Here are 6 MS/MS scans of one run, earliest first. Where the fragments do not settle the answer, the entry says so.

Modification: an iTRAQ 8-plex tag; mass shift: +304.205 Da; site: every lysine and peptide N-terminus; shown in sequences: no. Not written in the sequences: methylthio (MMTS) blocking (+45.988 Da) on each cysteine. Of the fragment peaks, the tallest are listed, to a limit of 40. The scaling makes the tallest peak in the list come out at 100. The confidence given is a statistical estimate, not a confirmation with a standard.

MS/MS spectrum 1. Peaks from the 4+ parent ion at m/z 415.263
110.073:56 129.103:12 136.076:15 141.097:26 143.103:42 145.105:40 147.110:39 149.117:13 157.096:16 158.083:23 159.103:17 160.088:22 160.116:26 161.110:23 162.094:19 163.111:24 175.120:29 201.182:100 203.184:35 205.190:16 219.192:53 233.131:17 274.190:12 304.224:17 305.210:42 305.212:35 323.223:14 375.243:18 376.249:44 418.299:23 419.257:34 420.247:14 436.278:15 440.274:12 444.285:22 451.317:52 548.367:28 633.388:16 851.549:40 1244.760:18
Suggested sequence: none found

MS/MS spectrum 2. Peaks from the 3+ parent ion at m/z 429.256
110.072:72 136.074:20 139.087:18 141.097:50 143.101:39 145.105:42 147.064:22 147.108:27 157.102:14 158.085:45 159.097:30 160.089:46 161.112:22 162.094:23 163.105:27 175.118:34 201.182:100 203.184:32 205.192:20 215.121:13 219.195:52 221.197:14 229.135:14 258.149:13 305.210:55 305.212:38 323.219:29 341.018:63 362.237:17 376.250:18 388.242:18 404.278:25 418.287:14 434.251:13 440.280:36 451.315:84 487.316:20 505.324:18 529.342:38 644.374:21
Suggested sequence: VTHDGILAR
Conf.: fair, 80%
Other possibilities: -
Assignments:
175.118  y1 +R
529.342  y5
644.374  y6 +D
404.278  b1 +V
505.324  b2 +T
487.316  b2-H2O
110.072  imm(H)
305.210  intact tag

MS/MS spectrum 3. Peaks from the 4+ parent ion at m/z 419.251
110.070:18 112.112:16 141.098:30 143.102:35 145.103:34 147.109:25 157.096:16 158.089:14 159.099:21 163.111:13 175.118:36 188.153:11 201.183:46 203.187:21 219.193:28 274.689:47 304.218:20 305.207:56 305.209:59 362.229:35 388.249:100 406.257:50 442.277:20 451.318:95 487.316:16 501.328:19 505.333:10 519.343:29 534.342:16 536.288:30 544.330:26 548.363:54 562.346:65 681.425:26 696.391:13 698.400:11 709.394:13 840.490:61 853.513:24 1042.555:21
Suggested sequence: unidentified

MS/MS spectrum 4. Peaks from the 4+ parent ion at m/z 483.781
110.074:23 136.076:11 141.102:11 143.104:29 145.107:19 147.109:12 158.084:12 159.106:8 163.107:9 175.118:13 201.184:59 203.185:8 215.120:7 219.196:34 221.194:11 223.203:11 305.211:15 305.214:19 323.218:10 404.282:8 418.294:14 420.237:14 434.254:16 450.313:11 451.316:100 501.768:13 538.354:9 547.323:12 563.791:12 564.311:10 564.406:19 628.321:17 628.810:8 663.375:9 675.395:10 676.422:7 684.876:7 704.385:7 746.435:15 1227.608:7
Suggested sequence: no peptide assigned

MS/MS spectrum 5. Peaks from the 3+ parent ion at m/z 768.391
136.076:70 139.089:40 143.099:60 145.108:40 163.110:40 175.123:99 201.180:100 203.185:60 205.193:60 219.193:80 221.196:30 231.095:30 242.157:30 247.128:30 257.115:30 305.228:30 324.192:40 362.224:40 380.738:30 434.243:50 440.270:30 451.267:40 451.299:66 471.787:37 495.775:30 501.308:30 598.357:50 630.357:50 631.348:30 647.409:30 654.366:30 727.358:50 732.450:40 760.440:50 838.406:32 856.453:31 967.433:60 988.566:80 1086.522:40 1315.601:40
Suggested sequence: RGEIIDNDTEEEFYLR
Conf.: tentative, 60%
Other possibilities: -
Assignments:
175.123  y1 +R
451.267  y3 +YL
1086.522  y8
1315.601  y10 +ND
324.192  b3++ +RGE
380.738  b4++ +I
988.566  b6 +ID
434.243  y3-NH3
838.406  y6-H2O
967.433  y7-H2O
501.308  b2-NH3
630.357  b3-NH3
136.076  imm(Y)

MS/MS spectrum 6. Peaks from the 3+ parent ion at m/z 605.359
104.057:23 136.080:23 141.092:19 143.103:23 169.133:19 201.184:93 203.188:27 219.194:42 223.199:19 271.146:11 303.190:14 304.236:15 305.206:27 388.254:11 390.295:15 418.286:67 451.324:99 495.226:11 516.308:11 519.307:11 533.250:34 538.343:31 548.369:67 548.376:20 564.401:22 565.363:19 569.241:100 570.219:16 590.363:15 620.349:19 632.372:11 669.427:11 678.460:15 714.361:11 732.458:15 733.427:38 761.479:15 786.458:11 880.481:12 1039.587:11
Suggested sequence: LFLTMEINPK
Conf.: tentative, 45%
Other possibilities: -
Assignments:
451.324  y1 +K
548.369  y2 +P
388.254  y4++ +IN
565.363  b2 +LF
678.460  b3 +L
1039.587  b6 +TME
761.479  b4-H2O
390.295  a1

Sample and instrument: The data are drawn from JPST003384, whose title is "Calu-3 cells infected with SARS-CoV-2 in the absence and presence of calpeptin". The material is from Homo sapiens. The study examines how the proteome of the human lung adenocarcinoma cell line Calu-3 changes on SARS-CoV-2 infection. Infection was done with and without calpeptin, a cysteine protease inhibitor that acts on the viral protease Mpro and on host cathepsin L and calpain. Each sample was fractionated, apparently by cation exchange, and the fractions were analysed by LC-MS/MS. The sample: strain: Calu-3; material: cells. Protease: trypsin. The measurements were made on TripleTOF 5600.